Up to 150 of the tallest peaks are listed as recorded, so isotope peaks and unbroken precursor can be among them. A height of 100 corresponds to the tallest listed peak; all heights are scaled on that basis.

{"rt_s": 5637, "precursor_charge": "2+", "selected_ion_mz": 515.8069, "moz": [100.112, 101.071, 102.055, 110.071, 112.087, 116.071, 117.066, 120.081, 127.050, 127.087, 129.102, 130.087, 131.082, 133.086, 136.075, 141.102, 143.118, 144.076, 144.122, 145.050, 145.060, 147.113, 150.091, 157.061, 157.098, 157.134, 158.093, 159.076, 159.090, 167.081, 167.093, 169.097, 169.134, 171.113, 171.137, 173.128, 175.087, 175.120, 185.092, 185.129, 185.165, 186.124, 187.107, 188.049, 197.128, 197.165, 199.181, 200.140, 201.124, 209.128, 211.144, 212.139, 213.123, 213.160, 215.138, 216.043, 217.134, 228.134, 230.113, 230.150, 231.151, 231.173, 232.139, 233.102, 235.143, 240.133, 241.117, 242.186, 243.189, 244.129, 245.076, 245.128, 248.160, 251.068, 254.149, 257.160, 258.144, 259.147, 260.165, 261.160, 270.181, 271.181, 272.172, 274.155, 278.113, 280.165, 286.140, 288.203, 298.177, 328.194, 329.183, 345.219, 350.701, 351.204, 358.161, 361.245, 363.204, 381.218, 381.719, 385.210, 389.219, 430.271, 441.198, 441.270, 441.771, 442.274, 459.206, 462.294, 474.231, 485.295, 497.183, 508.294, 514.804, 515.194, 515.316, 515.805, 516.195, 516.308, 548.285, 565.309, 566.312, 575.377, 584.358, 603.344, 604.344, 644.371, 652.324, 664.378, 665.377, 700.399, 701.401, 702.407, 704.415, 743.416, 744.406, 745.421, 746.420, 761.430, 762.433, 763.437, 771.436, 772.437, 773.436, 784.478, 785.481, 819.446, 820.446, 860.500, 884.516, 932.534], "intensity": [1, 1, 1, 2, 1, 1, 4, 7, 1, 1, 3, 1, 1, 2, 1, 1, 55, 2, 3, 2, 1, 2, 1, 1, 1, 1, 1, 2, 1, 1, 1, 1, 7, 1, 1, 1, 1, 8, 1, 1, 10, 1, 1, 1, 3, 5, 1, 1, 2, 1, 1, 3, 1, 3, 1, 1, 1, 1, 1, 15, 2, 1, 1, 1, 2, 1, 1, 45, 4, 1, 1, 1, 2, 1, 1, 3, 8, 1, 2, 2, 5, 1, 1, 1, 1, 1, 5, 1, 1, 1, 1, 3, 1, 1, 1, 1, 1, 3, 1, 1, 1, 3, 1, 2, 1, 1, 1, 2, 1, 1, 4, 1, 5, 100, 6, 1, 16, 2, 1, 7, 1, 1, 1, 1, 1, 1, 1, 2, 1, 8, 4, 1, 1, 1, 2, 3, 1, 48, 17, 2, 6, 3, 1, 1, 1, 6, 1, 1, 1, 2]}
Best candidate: (cam)-LVPVGYGIR (fairly high, 85%)
Molecular formula: C48H79N13O12
Theoretical neutral mass: 1029.5971 Da
Precursor error: +2.1 ppm
Cleavages seen: 6 of 8
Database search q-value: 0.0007
Protein: Elongation factor 1-delta (EEF1D, P29692)
Position in protein: 233-241
Neutral mass: 1029.599 Da
Assignments:
- Imm-R-NH3, 112.087
- VG-CO internal, 129.102
- Imm-Y, 136.075
- a1, 143.118
- a1 isotope, 144.122
- VG internal, 157.098
- y1-NH3, 158.093
- VP-CO internal, 169.134
- b1, 171.113
- y1, 175.120
- VP internal, 197.128
- a2, 242.186
- a2 isotope, 243.189
- PVG internal, 254.149
- b2, 270.181
- GYG internal, 278.113
- y2, 288.203
- y3-NH3, 328.194
- y7²⁺, 381.218
- y7²⁺ isotope, 381.719
- PVGYG internal, 474.231
- parent²⁺, 515.805
- y5-NH3, 548.285
- y5, 565.309
- y5 isotope, 566.312
- y6, 664.378
- y6 isotope, 665.377
- b7, 743.416
- y7-NH3, 744.406
- y7, 761.430
- y7 isotope, 762.433
- y7 2nd isotope, 763.437
- y8, 860.500

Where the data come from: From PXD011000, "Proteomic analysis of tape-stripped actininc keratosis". The sample originates from Homo sapiens. Recorded for this sample: material: skin stratum corneum (tape strip); clinical group: actinic keratosis lesion. Proteolysis: trypsin. Note that the data were acquired on Q Exactive with HCD fragmentation.